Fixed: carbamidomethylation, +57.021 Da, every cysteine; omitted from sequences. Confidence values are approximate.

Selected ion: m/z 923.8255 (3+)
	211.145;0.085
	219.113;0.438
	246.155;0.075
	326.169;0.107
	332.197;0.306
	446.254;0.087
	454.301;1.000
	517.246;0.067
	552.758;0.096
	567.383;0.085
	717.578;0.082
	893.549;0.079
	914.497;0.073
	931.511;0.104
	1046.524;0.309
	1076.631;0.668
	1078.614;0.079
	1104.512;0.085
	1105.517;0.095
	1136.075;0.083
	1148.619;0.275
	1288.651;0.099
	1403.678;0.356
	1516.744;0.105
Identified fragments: 454.30 y4, 567.38 y5 +I, 1076.63 y10, 517.25 b9^2+, 1104.51 b10 +A, 552.76 b10^2+, 1516.74 b14-CH4SO, 211.15 internal-LP, 326.17 internal-PLD, 1105.52 b10 isotope
Sequence: NKGVQM(+15.99)MLDAVVDYLPSPLDIPPIK
Est. probability: 0.30
Competing matches: NKGVQMM(+15.99)LDAVVDYLPSPLDIPPIK (0.30)
The fragments leave the site open.
Neutral mass: 2768.455 Da

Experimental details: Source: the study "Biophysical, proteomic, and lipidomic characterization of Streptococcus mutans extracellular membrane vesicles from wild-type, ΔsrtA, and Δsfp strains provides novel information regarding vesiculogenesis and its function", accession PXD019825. Taxon: Streptococcus mutans serotype C. The sample: material: cytoplasmic membrane; medium: Terleckyj defined medium; genotype: sfp deletion. enzyme=trypsin. The instrument in this experiment was Q Exactive HF.